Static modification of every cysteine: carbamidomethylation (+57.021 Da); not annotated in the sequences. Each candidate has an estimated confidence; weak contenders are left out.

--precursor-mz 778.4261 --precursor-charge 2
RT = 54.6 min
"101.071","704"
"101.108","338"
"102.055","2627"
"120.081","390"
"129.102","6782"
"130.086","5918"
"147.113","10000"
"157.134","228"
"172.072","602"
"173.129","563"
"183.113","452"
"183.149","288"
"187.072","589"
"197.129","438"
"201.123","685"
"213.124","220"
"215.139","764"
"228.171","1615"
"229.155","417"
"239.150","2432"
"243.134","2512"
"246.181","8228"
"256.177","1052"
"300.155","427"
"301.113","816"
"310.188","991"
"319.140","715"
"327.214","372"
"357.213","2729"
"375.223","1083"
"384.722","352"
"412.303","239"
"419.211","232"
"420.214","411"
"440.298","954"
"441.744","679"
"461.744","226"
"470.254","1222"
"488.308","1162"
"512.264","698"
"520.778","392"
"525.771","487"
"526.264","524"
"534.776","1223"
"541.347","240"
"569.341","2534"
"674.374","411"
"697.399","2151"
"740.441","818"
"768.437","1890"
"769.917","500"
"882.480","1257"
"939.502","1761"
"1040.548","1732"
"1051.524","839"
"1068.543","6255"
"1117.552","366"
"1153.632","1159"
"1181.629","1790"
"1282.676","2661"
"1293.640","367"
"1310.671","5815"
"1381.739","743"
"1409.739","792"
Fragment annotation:
* 147.113 = y1 +K
* 246.181 = y2 +V
* 375.223 = y3 +E
* 488.308 = y4 +L
* 674.374 = y6 +GE
* 256.177 = b2 +VR
* 327.214 = b3 +A
* 440.298 = b4 +L
* 569.341 = b5 +E
* 697.399 = b6 +Q
* 768.437 = b7 +A
* 384.722 = b7++
* 882.480 = b8 +N
* 441.744 = b8++
* 939.502 = b9 +G
* 470.254 = b9++
* 1068.543 = b10 +E
* 534.776 = b10++
* 1181.629 = b11 +L
* 1310.671 = b12 +E
* 1409.739 = b13 +V
* 129.102 = y1-H2O
* 130.086 = y1-NH3
* 228.171 = y2-H2O
* 229.155 = y2-NH3
* 357.213 = y3-H2O
* 1282.676 = y12-H2O
* 239.150 = b2-NH3
* 310.188 = b3-NH3
* 461.744 = b9-NH3++
* 1051.524 = b10-NH3
* 525.771 = b10-H2O++
* 526.264 = b10-NH3++
* 1293.640 = b12-NH3
* 412.303 = a4
* 541.347 = a5
* 740.441 = a7
* 1040.548 = a10
* 1153.632 = a11
* 1381.739 = a13
* 769.917 = prec-NH3++
* 172.072 = internal NG
* 187.072 = internal GE
* 215.139 = internal LE-CO
* 243.134 = internal LE
* 300.155 = internal GEL
* 301.113 = internal NGE
* 101.071 = immonium Q
* 101.108 = immonium K
* 102.055 = immonium E
Best hit: VRALEQANGELEVK [99%]
Precursor mass error: +0.7 ppm | Explained intensity: 94% | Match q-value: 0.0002 | Protein: Keratin, type I cytoskeletal 19 (Krt19, P19001) | Precursor neutral mass: 1554.838 Da | Stretches of unproven order: V1-R2

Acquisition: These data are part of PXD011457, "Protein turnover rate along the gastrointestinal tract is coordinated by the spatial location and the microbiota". organism=Mus musculus. The sample: fraction: SAX fraction pH 11. Protein digestion was performed with trypsin. Fragmentation method: HCD.